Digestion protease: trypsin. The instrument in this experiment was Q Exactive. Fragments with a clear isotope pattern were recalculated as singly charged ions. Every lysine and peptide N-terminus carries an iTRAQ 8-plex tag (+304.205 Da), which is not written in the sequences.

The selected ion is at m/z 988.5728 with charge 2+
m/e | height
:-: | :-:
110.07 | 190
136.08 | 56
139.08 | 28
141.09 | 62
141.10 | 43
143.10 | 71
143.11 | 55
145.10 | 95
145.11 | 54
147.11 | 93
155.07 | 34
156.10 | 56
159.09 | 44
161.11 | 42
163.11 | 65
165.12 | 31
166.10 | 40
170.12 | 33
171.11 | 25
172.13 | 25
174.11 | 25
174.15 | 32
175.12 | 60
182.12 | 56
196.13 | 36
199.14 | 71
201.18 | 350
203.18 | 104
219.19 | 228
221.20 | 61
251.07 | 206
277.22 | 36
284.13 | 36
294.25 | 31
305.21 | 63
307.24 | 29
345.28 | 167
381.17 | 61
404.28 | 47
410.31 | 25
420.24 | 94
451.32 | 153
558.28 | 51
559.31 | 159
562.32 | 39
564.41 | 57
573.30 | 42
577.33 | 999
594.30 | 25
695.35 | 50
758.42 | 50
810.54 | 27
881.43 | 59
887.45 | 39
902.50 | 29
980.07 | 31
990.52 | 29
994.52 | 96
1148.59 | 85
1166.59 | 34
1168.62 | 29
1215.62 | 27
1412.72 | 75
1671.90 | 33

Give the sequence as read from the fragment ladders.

A precursor at m/z 988.5728 with charge 2+ means a neutral mass of 1975.131 Da.

y series, read from the C-terminus, starting from water plus a proton (19.018):
y1 451.32: +432.30 = K(+304.21)
y2 564.41: +113.09 = L/I
y4 810.54: +246.13 = perhaps F + V (order unknown)
From the final y ion to the full peptide (MH+): 1165.60 = a gap, left open

Reading from the N-terminal end, the b series starts at a proton (1.007):
b1 420.24: +419.23 = D with the terminal +304.21
b3 594.30: +174.06 = perhaps A + C, or S + S (order unknown)
b4 695.35: +101.05 = T
b5 881.43: +186.08 = W
b6 994.52: +113.09 = L/I
b8 1166.59: +172.07 = perhaps A + T (order unknown)

Partial sequence: D{174.06}TWL{172.07}{246.13}LK. L is written for L/I.

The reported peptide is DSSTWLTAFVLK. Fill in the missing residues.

The gap of 174.06 is SS, calculated 174.064.
The gap of 172.07 is TA, calculated 172.085.
The gap of 246.13 is FV, calculated 246.137.
Calculated mass 1975.124 Da; observed 1975.131 Da.

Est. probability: 90%
Peak annotations:
mz,ion
159.09,imm(W)
305.21,intact tag
420.24,b1
451.32,y1
564.41,y2
594.30,b3
695.35,b4
810.54,y4
881.43,b5
980.07,precursor-NH3 2+
994.52,b6
1148.59,b8-H2O
1166.59,b8